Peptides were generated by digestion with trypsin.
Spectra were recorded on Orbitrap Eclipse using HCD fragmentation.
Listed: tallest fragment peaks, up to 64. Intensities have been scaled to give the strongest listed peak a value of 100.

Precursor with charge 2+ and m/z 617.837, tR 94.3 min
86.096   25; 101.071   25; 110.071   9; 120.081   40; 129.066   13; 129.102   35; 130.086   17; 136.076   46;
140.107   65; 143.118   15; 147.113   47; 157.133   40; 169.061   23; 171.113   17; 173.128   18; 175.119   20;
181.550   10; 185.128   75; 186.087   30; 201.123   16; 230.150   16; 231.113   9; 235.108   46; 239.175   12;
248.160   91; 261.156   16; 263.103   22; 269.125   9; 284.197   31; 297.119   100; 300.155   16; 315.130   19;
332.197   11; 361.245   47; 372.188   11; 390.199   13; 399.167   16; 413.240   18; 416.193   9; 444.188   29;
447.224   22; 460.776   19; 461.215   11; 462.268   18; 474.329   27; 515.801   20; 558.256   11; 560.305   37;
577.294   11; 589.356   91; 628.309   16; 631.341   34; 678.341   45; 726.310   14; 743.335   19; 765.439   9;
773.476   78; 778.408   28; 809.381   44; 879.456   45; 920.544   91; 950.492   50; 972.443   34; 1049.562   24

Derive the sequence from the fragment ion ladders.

Precursor neutral mass is 1233.659 Da (m/z 617.837, charge state 2+).

The y-ion series, read from the C-terminus, with a start of 19.018 (water plus a proton):
y1 147.113: +128.095 = K
y2 248.160: +101.047 = T
y3 361.245: +113.085 = L/I
y4 474.329: +113.084 = L/I
y5 589.356: +115.027 = D
y? 773.476: +184.120 = a gap that could be A + L/I
y? 920.544: +147.068 = F
Going from the last y ion to the whole peptide (MH+): 314.12 = a gap that could be Q + W

From these steps alone: [314.12]F[184.120]DLLTK. Leu and Ile weigh the same, so both are written L.

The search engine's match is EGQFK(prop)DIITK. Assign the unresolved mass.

314.12: EGQ, 314.123 by calculation
184.120: K(prop), 184.121 by calculation
Its calculated mass is 1233.661 Da, and the precursor gives 1233.659.

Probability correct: 90%
Explained peaks: 86.096 imm(L/I); 101.071 imm(Q); 120.081 imm(F); 129.102 y1-H2O+; 130.086 y1-NH3+; 147.113 y1+; 169.061 b2-H2O+; 186.087 internal-GQ; 230.150 y2-H2O+; 248.160 y2+; 297.119 b3-H2O+; 300.155 internal-K(prop)D; 315.130 b3+; 332.197 internal-FK(prop); 361.245 y3+; 413.240 internal-K(prop)DI; 444.188 b4-H2O+; 447.224 internal-FK(prop)D; 460.776 y7++; 474.329 y4+; 515.801 y8-H2O++; 560.305 internal-FK(prop)DI; 589.356 y5+; 628.309 b5-H2O+; 743.335 b6-H2O+; 773.476 y6+; 920.544 y7+